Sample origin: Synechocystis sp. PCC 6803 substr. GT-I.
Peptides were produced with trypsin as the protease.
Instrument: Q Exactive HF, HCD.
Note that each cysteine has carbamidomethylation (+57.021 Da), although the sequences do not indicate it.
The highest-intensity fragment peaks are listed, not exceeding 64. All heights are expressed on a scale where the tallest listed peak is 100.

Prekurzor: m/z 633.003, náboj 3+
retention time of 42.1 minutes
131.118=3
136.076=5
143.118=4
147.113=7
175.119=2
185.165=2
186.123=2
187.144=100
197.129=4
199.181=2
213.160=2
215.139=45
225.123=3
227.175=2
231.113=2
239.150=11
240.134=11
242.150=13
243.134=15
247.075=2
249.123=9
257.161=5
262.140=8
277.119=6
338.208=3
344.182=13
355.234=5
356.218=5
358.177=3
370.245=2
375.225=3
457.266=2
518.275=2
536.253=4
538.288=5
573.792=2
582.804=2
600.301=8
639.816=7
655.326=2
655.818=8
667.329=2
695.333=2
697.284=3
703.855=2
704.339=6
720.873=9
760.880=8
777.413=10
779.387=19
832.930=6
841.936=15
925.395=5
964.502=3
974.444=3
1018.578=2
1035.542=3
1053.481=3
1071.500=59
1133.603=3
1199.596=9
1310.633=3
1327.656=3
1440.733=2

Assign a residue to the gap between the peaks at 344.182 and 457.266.
The residue matching the gap of 113.084 is leucine or isoleucine (L/I), residue mass 113.084.

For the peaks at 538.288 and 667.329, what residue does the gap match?
The step is 129.041; glutamate (E) has residue mass 129.043 and matches it.

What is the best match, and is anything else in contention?
- TLEILQKPGSYEYLDK (secure, 99%)

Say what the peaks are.
- imm. Y, 136.076
- y1, 147.113
- a2, 187.144
- b2-H2O, 197.129
- int. IL-CO, 199.181
- b2, 215.139
- int. LE-H2O, 225.123
- int. IL, 227.175
- int. LQ, 242.150
- int. LE, 243.134
- int. QK, 257.161
- y2, 262.140
- int. LEI-H2O, 338.208
- b3, 344.182
- int. ILQ, 355.234
- int. LEI, 356.218
- int. LQK, 370.245
- y3, 375.225
- b4, 457.266
- y9^2, 536.253
- y4, 538.288
- y10^2, 600.301
- y11-H2O^2, 655.326
- y11-NH3^2, 655.818
- y5, 667.329
- int. PGSYEY, 697.284
- y12^2, 720.873
- y13^2, 777.413
- y14-H2O^2, 832.930
- y14^2, 841.936
- y8, 974.444
- y9-H2O, 1053.481
- y9, 1071.500
- y10, 1199.596
- y11-NH3, 1310.633
- y11, 1327.656
- y12, 1440.733

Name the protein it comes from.
Glutamate-1-semialdehyde 2,1-aminomutase (hemL, Q55665), residues 319 to 334.